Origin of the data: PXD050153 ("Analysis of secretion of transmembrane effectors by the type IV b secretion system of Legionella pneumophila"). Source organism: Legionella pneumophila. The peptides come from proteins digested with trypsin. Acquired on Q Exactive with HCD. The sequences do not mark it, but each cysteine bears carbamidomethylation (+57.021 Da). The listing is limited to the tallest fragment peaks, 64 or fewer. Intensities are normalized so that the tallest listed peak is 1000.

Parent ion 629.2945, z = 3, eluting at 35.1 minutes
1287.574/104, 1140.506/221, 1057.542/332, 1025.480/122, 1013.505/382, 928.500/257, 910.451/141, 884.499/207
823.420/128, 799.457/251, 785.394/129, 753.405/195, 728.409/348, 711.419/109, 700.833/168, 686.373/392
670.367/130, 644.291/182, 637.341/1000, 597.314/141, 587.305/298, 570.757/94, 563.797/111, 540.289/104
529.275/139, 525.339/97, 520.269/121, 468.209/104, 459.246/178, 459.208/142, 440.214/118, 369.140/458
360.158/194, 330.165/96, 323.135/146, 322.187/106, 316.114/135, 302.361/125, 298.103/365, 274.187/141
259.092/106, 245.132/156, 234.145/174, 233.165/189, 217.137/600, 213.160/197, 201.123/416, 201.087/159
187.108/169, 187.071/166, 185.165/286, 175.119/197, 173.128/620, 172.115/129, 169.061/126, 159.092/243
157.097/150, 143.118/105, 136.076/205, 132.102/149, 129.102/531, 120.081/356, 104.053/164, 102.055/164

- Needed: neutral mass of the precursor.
  It is 1884.862 Da, since (m/z − 1.00728) × 3 gives that value.

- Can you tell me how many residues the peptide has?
  The peptide is 16 residues long.

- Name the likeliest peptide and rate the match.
  EGEAVLFDDSWPHEVR
Chance of being right: 99%
Other candidates: none found

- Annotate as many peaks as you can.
  y5 at 637.341 | b4-H2O at 369.140 | b3-H2O at 298.103 | immonium F at 120.081 | immonium W at 159.092 | y9 at 1140.506 | y1 at 175.119 | y10++ at 644.291 | y11++ at 700.833 | b2 at 187.071 | a1 at 102.055 | y7 at 910.451 | y2 at 274.187 | b3 at 316.114 | y6 at 823.420 | b2-H2O at 169.061 | y8 at 1025.480 | y10 at 1287.574 | y4 at 540.289 | b5-H2O at 468.209 | y9++ at 570.757